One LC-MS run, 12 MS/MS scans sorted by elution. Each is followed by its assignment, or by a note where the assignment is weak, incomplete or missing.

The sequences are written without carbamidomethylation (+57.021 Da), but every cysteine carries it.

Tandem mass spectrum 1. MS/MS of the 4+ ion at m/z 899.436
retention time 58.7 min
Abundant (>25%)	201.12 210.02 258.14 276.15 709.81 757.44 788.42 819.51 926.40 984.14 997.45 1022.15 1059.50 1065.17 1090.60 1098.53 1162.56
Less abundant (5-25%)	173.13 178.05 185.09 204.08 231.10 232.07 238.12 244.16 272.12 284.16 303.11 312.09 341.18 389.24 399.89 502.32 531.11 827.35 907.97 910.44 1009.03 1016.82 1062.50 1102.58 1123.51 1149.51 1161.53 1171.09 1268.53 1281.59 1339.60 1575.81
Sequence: ISTTENGYTCQHWNAQKPHNHGYIPSALLEK, 90%
Intensity explained: 38%
Cleavages seen: 11 of 30
Protein match: Plasminogen (LOC106571394, A0A1S3MAB2)
Precursor neutral mass: 3593.715 Da
Fragment matches: a2 = 173.13 | b2 = 201.12 | y2-H2O = 258.14 | y2 = 276.15 | b3-H2O = 284.16 | y3 = 389.24 | y4 = 502.32 | y7 = 757.44 | y14(2+) = 788.42 | y16-NH3(2+) = 907.97 | y23(3+) = 910.44 | y18(2+) = 1009.03 | y10 = 1090.60 | y28(3+) = 1098.53 | b22(2+) = 1281.59 | y14 = 1575.81

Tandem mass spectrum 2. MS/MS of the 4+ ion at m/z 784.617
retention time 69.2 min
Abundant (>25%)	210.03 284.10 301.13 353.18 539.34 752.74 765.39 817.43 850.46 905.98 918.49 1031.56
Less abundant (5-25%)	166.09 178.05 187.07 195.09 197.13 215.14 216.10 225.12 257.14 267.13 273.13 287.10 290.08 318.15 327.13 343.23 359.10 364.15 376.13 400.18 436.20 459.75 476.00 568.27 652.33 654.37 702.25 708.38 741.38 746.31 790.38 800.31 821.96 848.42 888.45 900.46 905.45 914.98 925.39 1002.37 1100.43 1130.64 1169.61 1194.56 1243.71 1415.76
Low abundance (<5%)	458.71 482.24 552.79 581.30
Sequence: ELQSQCESCGEQGLNGDLVITYDVHRK, 90%
Intensity explained: 47%
Cleavages seen: 11 of 26
Protein match: Inter-alpha-trypsin inhibitor heavy chain H3 isoform X1 (LOC106565161, A0A1S3L906)
Precursor neutral mass: 3134.439 Da
Fragment matches: int GE = 187.07 | a2 = 215.14 | int QS = 216.10 | b2-H2O = 225.12 | int NGD = 287.10 | int CE = 290.08 | b3-H2O = 353.18 | int SQC = 376.13 | int LNGD = 400.18 | y7(2+) = 459.75 | y4 = 539.34 | b5-H2O = 568.27 | y5 = 654.37 | y12(2+) = 708.38 | b6 = 746.31 | y6 = 817.43 | y14(2+) = 821.96 | y15(2+) = 850.46 | y7-H2O = 900.46 | y16-NH3(2+) = 905.98 | y7 = 918.49 | y8 = 1031.56 | y9 = 1130.64 | y10 = 1243.71 | y12 = 1415.76

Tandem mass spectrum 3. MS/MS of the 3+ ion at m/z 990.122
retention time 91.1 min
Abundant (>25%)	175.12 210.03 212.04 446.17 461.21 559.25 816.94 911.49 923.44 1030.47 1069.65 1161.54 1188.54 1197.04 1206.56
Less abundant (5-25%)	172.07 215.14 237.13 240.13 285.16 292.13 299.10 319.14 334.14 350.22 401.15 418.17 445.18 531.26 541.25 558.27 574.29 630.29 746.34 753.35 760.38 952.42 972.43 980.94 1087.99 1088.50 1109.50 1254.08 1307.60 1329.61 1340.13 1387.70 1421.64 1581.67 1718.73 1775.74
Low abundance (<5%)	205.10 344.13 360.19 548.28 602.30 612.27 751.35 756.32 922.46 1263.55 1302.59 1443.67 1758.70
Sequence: SGFGNIAFDVGKGHCNTPGEYWLGNDR, 99%
Intensity explained: 63%
Cleavages seen: 20 of 26
Protein match: Fibrinogen beta chain (LOC106578170, A0A1S3NAJ7)
Precursor neutral mass: 2967.344 Da
Fragment matches: int GN = 172.07 | y1 = 175.12 | int GF = 205.10 | int GNI = 285.16 | b3 = 292.13 | int FGN = 319.14 | int AFD = 334.14 | b5-H2O = 445.18 | b5-NH3 = 446.17 | y4 = 461.21 | b6-H2O = 558.27 | b6-NH3 = 559.25 | y5 = 574.29 | b7-NH3 = 630.29 | y6 = 760.38 | y7 = 923.44 | y16(2+) = 952.42 | y17-NH3(2+) = 972.43 | y17(2+) = 980.94 | y18(2+) = 1030.47 | y19(2+) = 1087.99 | y19(2+) 13C = 1088.50 | y9 = 1109.50 | y20(2+) = 1161.54 | y10-H2O = 1188.54 | y21(2+) = 1197.04 | y10 = 1206.56 | y11 = 1307.60 | b25(2+) = 1340.13 | b14 = 1387.70 | y12 = 1421.64 | y13 = 1581.67 | y14 = 1718.73 | y15-NH3 = 1758.70 | y15 = 1775.74

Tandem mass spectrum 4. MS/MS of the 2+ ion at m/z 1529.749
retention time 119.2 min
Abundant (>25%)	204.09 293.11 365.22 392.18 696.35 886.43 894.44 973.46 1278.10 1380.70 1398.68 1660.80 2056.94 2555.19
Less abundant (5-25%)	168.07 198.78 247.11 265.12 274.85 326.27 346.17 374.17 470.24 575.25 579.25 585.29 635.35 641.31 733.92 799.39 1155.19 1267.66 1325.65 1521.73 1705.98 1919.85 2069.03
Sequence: EYVLPSLSIHMQPEANYISSGTFEAFK, 90%
Intensity explained: 58%
Cleavages seen: 9 of 26
Protein match: Complement C5 isoform X1 (c5, A0A1S3PRG9)
Precursor neutral mass: 3057.483 Da
Fragment matches: a2 = 265.12 | b2 = 293.11 | y3 = 365.22 | b3-H2O = 374.17 | b3 = 392.18 | int PSLSIH = 635.35 | y7 = 799.39 | y8 = 886.43 | y9 = 973.46 | y24-NH3(2+) = 1325.65 | b12-H2O = 1380.70 | b12 = 1398.68 | y15 = 1660.80 | y17 = 1919.85 | y18 = 2056.94 | b18-NH3 = 2069.03

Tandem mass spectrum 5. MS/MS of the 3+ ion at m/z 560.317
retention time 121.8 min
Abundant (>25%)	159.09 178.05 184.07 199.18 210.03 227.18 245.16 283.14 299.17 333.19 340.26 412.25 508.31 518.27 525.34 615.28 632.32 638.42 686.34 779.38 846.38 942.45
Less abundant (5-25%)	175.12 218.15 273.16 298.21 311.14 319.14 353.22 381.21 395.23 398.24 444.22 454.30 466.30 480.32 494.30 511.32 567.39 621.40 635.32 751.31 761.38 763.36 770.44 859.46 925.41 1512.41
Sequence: LLLLNAVYFNGQWK, 99%
Intensity explained: 61%
Cleavages seen: 9 of 13
Protein match: Plasma protease C1 inhibitor isoform X1 (LOC106609962, A0ABM3F5N5)
Precursor neutral mass: 1677.929 Da
Fragment matches: imm W = 159.09 | a2 = 199.18 | b2 = 227.18 | int YF-CO = 283.14 | int LNA = 299.17 | int YF = 311.14 | int FNG = 319.14 | y2 = 333.19 | b3 = 340.26 | int LNAV = 398.24 | int LLNA = 412.25 | y3-NH3 = 444.22 | int LLLN = 454.30 | y4 = 518.27 | b5 = 567.39 | y5-NH3 = 615.28 | b6-NH3 = 621.40 | y5 = 632.32 | b6 = 638.42 | y6 = 779.38 | y7-NH3 = 925.41 | y7 = 942.45

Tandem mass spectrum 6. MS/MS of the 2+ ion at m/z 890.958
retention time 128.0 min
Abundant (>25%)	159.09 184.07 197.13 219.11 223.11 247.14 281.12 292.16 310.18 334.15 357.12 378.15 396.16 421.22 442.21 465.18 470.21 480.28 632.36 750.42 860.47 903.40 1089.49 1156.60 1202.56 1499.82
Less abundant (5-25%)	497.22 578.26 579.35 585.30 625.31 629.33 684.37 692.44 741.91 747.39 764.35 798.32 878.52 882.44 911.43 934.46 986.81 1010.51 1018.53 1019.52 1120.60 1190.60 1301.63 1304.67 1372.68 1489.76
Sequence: KYFWYDWIVAVYK, 99%
Intensity explained: 43%
Cleavages seen: 8 of 12
Protein match: EGF-like domain-containing protein (LOC106606371, A0A1S3S0Q1)
Precursor neutral mass: 1779.901 Da
Fragment matches: imm W = 159.09 | b2 = 292.16 | y2 = 310.18 | b3-H2O = 421.22 | int WYD = 465.18 | y4 = 480.28 | int YFW = 497.22 | int YDWI = 578.26 | y5 = 579.35 | b4 = 625.31 | y6 = 692.44 | y7 = 878.52 | precursor-NH3(2+) = 882.44 | b6 = 903.40 | b7 = 1089.49 | y9 = 1156.60 | b8 = 1202.56 | b9 = 1301.63 | b10 = 1372.68 | y11 = 1489.76

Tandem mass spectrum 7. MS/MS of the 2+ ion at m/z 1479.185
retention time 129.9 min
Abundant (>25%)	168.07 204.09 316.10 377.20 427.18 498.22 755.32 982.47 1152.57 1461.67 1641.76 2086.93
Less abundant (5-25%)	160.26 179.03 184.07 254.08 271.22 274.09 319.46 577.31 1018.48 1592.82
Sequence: QSEVAQEVNTMVSESADAVNQYTVAMR, 60%
Precursor neutral mass: 2956.355 Da
Fragment matches: y3 = 377.20 | b4-NH3 = 427.18 | b5-NH3 = 498.22 | y5 = 577.31 | b7-NH3 = 755.32 | y8 = 982.47 | y10 = 1152.57 | y15 = 1641.76 | y19 = 2086.93

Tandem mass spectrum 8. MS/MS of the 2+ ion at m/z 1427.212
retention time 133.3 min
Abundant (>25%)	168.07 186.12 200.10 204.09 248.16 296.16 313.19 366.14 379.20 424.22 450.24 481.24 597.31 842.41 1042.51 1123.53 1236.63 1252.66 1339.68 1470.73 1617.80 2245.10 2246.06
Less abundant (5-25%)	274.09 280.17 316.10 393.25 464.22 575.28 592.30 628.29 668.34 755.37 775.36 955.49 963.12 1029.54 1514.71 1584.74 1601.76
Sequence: [Gln->pyro-Glu]-QLAQGKPSESNIFMSPISISSAFAMTK, 99%
Intensity explained: 76%
Cleavages seen: 18 of 26
Protein match: Antithrombin-III (antithrombin, Q9PTA8)
Precursor neutral mass: 2852.409 Da
Fragment matches: int GK = 186.12 | int AQ = 200.10 | y2 = 248.16 | b3 = 296.16 | int LAQ = 313.19 | y3 = 379.20 | b4 = 424.22 | y4 = 450.24 | b5-NH3 = 464.22 | b5 = 481.24 | b6-NH3 = 592.30 | y5 = 597.31 | int PSESNI = 628.29 | y6 = 668.34 | y7 = 755.37 | y8 = 842.41 | y9 = 955.49 | y10 = 1042.51 | b11 = 1123.53 | b12 = 1236.63 | y12 = 1252.66 | y13 = 1339.68 | y14 = 1470.73 | b15-NH3 = 1584.74 | b15 = 1601.76 | y15 = 1617.80 | y21 = 2245.10

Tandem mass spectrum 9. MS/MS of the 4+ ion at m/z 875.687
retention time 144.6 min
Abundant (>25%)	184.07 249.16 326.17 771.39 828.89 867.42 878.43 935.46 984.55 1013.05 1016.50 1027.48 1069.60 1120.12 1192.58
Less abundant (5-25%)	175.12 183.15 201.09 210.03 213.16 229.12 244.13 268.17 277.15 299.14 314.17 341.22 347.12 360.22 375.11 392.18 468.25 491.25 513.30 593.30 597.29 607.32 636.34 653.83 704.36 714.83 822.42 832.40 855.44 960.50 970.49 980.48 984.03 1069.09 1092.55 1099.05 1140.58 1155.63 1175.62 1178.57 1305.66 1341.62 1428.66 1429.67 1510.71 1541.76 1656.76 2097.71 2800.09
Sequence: FKLAEDYPIDLYYLVDLSYSMKDDLENVK, 99%
Intensity explained: 37%
Cleavages seen: 14 of 28
Protein match: Integrin beta (ITB1, C0HBK5)
Precursor neutral mass: 3498.719 Da
Fragment matches: int LAE = 314.17 | int PID = 326.17 | y3 = 360.22 | int DLY = 392.18 | int YLVD = 491.25 | b6 = 704.36 | y12(2+) = 714.83 | y13(2+) = 771.39 | y14(2+) = 828.89 | y7 = 832.40 | b7 = 867.42 | y15(2+) = 878.43 | y8 = 960.50 | y17(2+) = 1016.50 | y10 = 1178.57 | b10 = 1192.58 | b11 = 1305.66 | y11 = 1341.62 | y12 = 1428.66 | y12 13C = 1429.67 | y13 = 1541.76 | y14 = 1656.76

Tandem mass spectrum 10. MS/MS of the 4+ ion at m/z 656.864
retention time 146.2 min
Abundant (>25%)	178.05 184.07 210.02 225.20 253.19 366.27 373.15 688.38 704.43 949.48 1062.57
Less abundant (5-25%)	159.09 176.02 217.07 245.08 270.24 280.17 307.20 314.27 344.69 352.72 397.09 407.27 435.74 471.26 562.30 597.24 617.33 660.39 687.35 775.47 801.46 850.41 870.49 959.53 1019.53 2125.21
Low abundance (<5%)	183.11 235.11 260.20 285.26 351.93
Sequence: RPYSLAISAYALSLVDEAPSLFLK, 90%
Intensity explained: 29%
Cleavages seen: 9 of 23
Protein match: Venom factor isoform X1 (LOC106592053, A0ABM3DZ83)
Precursor neutral mass: 2623.427 Da
Fragment matches: y2 = 260.20 | b6(2+) = 344.69 | y6(2+) = 352.72 | y3 = 407.27 | b8-H2O(2+) = 435.74 | b9-H2O(2+) = 471.26 | b5 = 617.33 | a6 = 660.39 | b6 = 688.38 | y6 = 704.43 | y7 = 775.47 | b7 = 801.46 | b8-H2O = 870.49 | b9 = 959.53 | y9 = 1019.53

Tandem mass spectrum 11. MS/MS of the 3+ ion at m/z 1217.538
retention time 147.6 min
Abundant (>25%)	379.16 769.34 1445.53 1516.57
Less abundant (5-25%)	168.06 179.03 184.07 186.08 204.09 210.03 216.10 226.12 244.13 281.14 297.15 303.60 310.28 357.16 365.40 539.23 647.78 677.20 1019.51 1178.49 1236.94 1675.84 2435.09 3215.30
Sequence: MPQASFQEMAGMVDKIVATVAPCCSGDMVTCMK, 60%
Precursor neutral mass: 3649.592 Da
Fragment matches: int PQ = 226.12 | int DK = 244.13 | int PQA = 297.15 | b3 = 357.16 | y4 = 539.23 | int PCCSGD = 677.20 | y6 = 769.34 | b11 = 1178.49 | y12 = 1445.53 | y13 = 1516.57

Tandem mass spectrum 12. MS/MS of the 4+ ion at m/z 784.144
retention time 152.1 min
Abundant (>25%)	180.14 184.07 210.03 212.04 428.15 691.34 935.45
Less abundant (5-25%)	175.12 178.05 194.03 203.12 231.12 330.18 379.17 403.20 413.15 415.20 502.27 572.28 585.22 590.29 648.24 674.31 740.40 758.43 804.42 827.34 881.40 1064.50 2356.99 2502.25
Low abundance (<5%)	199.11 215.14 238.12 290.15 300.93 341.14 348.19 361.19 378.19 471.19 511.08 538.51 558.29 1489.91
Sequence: MVVLDISLPTGFVPENEDLEMLTNSVDR, 90%
Intensity explained: 38%
Cleavages seen: 11 of 27
Protein match: Venom factor isoform X1 (LOC106592053, A0ABM3DZ83)
Precursor neutral mass: 3132.547 Da
Fragment matches: y1 = 175.12 | a2 = 203.12 | b2 = 231.12 | y2 = 290.15 | b3 = 330.18 | int PEN = 341.14 | int PTGF = 403.20 | int PTGFV = 502.27 | b5 = 558.29 | y5-H2O = 572.28 | int PENED = 585.22 | y5 = 590.29 | y6-NH3 = 674.31 | y6 = 691.34 | b7-H2O = 740.40 | y7 = 804.42 | y15(2+) = 881.40 | y8 = 935.45 | y9 = 1064.50

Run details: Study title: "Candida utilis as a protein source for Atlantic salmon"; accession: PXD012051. This one is from Salmo salar. Protease: trypsin. MS instrument: Q Exactive.